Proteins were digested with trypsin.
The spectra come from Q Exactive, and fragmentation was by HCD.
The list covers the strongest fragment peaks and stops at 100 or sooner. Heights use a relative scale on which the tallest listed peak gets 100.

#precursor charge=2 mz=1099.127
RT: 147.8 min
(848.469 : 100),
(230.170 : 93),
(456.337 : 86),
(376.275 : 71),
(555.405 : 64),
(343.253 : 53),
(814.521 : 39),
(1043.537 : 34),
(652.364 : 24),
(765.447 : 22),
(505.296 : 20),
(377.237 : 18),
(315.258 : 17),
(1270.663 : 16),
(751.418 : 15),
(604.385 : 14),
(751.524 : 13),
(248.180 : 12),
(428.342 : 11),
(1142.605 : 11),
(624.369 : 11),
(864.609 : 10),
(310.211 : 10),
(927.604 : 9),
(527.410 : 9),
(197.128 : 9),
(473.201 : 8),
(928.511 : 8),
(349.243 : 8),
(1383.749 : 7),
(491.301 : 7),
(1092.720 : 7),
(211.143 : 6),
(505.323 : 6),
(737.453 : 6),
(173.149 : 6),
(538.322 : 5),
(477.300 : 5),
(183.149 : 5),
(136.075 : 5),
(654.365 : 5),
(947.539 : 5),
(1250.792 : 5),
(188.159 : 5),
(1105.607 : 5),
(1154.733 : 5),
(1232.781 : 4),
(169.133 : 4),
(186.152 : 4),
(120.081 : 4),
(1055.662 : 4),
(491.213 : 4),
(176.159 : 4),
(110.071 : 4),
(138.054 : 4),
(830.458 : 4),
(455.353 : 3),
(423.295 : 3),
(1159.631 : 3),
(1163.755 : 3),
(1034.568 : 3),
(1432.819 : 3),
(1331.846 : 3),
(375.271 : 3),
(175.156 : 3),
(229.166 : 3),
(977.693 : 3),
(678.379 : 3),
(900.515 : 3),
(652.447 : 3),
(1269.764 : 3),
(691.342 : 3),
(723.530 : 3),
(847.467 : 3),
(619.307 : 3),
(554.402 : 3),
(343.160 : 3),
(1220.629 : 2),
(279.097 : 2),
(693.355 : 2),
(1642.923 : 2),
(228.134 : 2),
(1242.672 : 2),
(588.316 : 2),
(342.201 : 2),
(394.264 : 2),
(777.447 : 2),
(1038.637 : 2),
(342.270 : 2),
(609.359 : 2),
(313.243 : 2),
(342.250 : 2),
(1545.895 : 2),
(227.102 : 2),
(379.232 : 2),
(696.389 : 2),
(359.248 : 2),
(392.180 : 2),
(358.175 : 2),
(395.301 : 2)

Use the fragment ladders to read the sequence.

The precursor has m/z 1099.127 and charge 2+, which gives a neutral mass of 2196.239 Da.

y ladder as read from the C-terminus, with water plus a proton (19.018) as the base:
y1 376.275: +357.257 = K(+229.16)
y3 604.385: +228.110 = possibly D + L/I, or E + V, or M + P (order not shown)
y5 814.521: +210.136 = possibly L/I + P (order not shown)
y6 927.604: +113.083 = L/I
y7 1055.662: +128.058 = Q
y8 1154.733: +99.071 = V
y9 1269.764: +115.031 = D
y10 1432.819: +163.055 = Y
y11 1545.895: +113.076 = L/I
Between the last y ion and the whole peptide (MH+): 651.35 = unidentified residues

Series: b; read from: N-terminus; start: a proton (1.007):
b1 377.237: +376.230 = F with the terminal +229.16
b2 505.296: +128.059 = Q
b3 652.364: +147.068 = F
b4 765.447: +113.083 = L/I
b5 928.511: +163.064 = Y
b6 1043.537: +115.026 = D
b7 1142.605: +99.068 = V
b8 1270.663: +128.058 = Q
b9 1383.749: +113.086 = L/I

These singly charged ions give only part of the sequence: [+229.1629]-FQFLYDVQL<210.136><228.110>K[+229.1629]. Each L may be isoleucine.

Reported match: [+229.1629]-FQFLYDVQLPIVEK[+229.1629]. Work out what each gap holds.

- PI: calculated 210.137, observed 210.136
- VE: calculated 228.111, observed 228.110
Whole peptide: calculated 2196.260 Da, measured 2196.239.

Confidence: probable
Assignments:
mz,ion
230.170,cleaved tag
376.275,y1
814.521,y5
1043.537,b6
652.364,b3
765.447,b4
505.296,b2
377.237,b1
1270.663,b8
604.385,y3
1142.605,b7
624.369,a3
310.211,internal-PIV
927.604,y6
928.511,b5
349.243,a1
1383.749,b9
737.453,a4
477.300,a2
136.075,imm. Y
1154.733,y8
120.081,imm. F
1055.662,y7
423.295,internal-LPIV
1432.819,y10
900.515,a5
1269.764,y9
343.160,internal-DVQ
1242.672,a8
342.201,internal-IVE
1038.637,y7-NH3
1545.895,y11
359.248,y1-NH3
392.180,internal-LYD